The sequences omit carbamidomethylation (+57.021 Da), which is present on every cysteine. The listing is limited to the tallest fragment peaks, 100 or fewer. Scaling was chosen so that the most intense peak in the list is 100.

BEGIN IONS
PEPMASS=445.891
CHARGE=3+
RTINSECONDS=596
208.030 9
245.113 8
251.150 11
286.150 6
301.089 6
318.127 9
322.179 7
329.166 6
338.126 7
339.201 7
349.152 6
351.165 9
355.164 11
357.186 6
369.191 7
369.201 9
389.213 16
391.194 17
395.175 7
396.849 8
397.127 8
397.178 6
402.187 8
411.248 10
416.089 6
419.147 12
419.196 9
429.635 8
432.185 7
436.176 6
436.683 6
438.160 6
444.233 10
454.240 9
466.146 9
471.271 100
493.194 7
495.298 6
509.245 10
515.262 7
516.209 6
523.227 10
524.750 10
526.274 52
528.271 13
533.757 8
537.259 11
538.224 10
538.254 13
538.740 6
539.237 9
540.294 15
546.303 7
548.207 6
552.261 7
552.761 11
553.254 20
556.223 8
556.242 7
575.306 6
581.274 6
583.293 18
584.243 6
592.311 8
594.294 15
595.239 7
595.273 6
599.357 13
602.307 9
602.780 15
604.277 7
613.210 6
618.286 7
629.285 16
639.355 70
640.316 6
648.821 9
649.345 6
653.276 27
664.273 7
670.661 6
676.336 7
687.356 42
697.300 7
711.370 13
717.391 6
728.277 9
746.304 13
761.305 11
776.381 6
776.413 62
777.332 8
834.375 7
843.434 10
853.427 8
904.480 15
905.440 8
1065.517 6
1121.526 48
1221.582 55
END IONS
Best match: LTGCQHLHVDR
Estimated confidence: medium, 65%
Competing matches: LTGCQHIHVDR - very low, 35%
Mass alone cannot separate the I and L versions.
Measured neutral mass: 1334.651 Da
Matched peaks (top candidate): 349.152 is b6²⁺, 389.213 is y3, 432.185 is b4, 444.233 is y7-NH3²⁺, 509.245 is y4-NH3, 526.274 is y4, 539.237 is internal-CQHL, 552.261 is y9-H2O²⁺, 552.761 is y9-NH3²⁺, 581.274 is b10²⁺, 602.780 is y10-H2O²⁺, 639.355 is y5, 697.300 is b6, 776.413 is y6, 904.480 is y7, 1121.526 is y9

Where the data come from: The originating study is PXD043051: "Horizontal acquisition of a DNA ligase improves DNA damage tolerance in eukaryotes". Species: Adineta vaga. Digested with trypsin. Run on timsTOF Pro.